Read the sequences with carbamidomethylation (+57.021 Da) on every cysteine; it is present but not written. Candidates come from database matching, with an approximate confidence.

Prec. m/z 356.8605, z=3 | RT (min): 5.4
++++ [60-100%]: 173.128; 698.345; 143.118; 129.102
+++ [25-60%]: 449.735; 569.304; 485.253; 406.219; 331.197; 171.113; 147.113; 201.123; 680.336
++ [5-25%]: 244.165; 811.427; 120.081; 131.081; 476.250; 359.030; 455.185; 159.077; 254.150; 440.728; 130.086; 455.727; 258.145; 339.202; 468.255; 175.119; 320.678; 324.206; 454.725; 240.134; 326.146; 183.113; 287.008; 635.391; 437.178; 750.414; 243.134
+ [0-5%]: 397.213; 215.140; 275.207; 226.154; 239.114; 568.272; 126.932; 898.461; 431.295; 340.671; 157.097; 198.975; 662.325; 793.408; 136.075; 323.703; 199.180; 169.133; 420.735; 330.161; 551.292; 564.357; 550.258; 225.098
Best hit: VASLETHSPK
ID confidence: 0.99
Modified residues: none
Calculated monoisotopic mass: 1067.5611 Da
Cleavages seen: 9 of 9
From protein: Cytochrome b-c1 complex subunit 2, mitochondrial (UQCRC2, A0A2B4RHB4)
Identified fragments: {"147.113": "y1", "244.165": "y2", "331.197": "y3", "468.255": "y4", "569.304": "y5", "698.345": "y6", "811.427": "y7", "406.219": "y7²⁺", "898.461": "y8", "449.735": "y8²⁺", "485.253": "y9²⁺", "171.113": "b2", "258.145": "b3", "129.102": "y1-H2O", "130.086": "y1-NH3", "226.154": "y2-H2O", "157.097": "y3-H2O²⁺", "551.292": "y5-H2O", "680.336": "y6-H2O", "340.671": "y6-H2O²⁺", "397.213": "y7-H2O²⁺", "440.728": "y8-H2O²⁺", "476.250": "y9-H2O²⁺", "240.134": "b3-H2O", "143.118": "a2", "131.081": "int AS-CO", "159.077": "int AS", "173.128": "int SL-CO", "183.113": "int SL-H2O", "201.123": "int SL", "215.140": "int LE-CO", "225.098": "int HS", "239.114": "int TH", "243.134": "int LE", "326.146": "int THS", "455.185": "int ETHS"}

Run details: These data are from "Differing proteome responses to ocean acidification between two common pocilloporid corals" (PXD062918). The analysed material came from Stylophora pistillata. Conditions of this sample: material: whole body tissue; treatment: seawater pCO2 ~940 ppm; time: 62 days; medium: seawater at 28 C; method: Q Exactive HF, label-free. Digestion was done with trypsin. Fragmentation technique: HCD.